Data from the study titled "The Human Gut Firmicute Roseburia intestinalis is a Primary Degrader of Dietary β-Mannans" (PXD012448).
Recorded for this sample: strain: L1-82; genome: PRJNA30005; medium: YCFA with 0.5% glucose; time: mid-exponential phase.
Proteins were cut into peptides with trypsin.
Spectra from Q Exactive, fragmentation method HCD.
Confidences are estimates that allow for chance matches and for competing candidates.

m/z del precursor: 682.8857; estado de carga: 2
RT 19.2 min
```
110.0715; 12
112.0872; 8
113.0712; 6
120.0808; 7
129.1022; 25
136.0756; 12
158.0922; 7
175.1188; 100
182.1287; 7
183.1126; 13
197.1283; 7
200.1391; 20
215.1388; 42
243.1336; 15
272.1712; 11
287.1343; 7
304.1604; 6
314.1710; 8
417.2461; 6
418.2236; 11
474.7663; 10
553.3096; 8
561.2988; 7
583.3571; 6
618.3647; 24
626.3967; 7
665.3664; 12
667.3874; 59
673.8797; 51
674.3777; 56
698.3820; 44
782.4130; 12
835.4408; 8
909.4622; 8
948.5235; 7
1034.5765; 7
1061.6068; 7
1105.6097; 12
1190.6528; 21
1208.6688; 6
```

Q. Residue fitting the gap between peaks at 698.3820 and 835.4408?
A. A gap of 137.0588 fits histidine (H), residue mass 137.0589.

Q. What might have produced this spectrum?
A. EIALRDHLIER 0.99

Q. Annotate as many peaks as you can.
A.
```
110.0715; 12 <immonium H>
112.0872; 8 <immonium R-NH3>
113.0712; 6 <?>
120.0808; 7 <?>
129.1022; 25 <?>
136.0756; 12 <?>
158.0922; 7 <y1-NH3>
175.1188; 100 <y1>
182.1287; 7 <?>
183.1126; 13 <?>
197.1283; 7 <?>
200.1391; 20 <?>
215.1388; 42 <a2>
243.1336; 15 <b2>
272.1712; 11 <?>
287.1343; 7 <y2-NH3>
304.1604; 6 <y2>
314.1710; 8 <b3>
417.2461; 6 <y3>
418.2236; 11 <b7²⁺>
474.7663; 10 <b8²⁺>
553.3096; 8 <y9-NH3²⁺>
561.2988; 7 <?>
583.3571; 6 <b5>
618.3647; 24 <y10²⁺>
626.3967; 7 <?>
665.3664; 12 <?>
667.3874; 59 <y5>
673.8797; 51 <p-H2O²⁺>
674.3777; 56 <p-NH3²⁺>
698.3820; 44 <b6>
782.4130; 12 <y6>
835.4408; 8 <b7>
909.4622; 8 <?>
948.5235; 7 <b8>
1034.5765; 7 <y8-NH3>
1061.6068; 7 <b9>
1105.6097; 12 <y9-NH3>
1190.6528; 21 <b10>
1208.6688; 6 <?>
```

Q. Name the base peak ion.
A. The peak at m/z 175.1188 is assigned to y1, which represents the last residue (R), charge 1+.

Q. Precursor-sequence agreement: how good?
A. The m/z should be 682.8859 in theory, so the error is -0.3 ppm.